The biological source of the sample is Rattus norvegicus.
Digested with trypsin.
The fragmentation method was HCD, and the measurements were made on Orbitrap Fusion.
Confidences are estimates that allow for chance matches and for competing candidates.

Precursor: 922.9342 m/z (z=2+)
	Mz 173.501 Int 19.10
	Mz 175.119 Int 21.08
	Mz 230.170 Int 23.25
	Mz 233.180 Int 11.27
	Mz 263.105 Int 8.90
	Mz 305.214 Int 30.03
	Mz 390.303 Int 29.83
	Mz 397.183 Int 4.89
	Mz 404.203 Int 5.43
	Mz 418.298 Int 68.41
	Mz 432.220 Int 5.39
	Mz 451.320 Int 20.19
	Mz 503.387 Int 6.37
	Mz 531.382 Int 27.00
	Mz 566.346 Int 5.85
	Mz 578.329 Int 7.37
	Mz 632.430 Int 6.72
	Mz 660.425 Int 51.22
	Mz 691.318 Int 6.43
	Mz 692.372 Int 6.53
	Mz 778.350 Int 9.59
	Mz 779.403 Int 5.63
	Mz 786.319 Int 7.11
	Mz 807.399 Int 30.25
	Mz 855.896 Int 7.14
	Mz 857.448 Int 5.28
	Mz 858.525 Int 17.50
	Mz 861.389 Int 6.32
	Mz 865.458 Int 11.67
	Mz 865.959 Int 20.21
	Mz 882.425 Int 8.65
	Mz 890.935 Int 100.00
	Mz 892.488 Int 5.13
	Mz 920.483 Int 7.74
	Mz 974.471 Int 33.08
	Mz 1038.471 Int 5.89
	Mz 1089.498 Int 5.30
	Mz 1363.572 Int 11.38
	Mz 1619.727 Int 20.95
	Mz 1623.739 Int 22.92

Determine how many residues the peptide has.
Its length is 12 residues.

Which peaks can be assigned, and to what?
{"175.119": "y1", "305.214": "cleaved tag", "390.303": "a1", "418.298": "b1", "432.220": "y3", "578.329": "b2", "691.318": "y5", "692.372": "b3", "778.350": "y6", "779.403": "a4", "807.399": "b4", "861.389": "y7-CH4SO", "890.935": "precursor-CH4SO++", "892.488": "a5", "920.483": "b5", "974.471": "y8-CH4SO", "1038.471": "y8", "1089.498": "y9-CH4SO", "1363.572": "y11-CH4SO"}

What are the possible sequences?
(tmtpro)-LC(cam)NDLM(ox)SC(cam)VQER
Match confidence: 99%
Alternatives: none in contention

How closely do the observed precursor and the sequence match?
The calculated m/z equals 922.9348; accordingly, the error equals -0.7 ppm.

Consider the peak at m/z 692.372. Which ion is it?
The peak at m/z 692.372 is b3: the first 3 residues (LCN), charge 1+.

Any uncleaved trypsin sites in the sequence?
Count: 0.

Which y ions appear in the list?
y1, y3, y5, y6 and y8.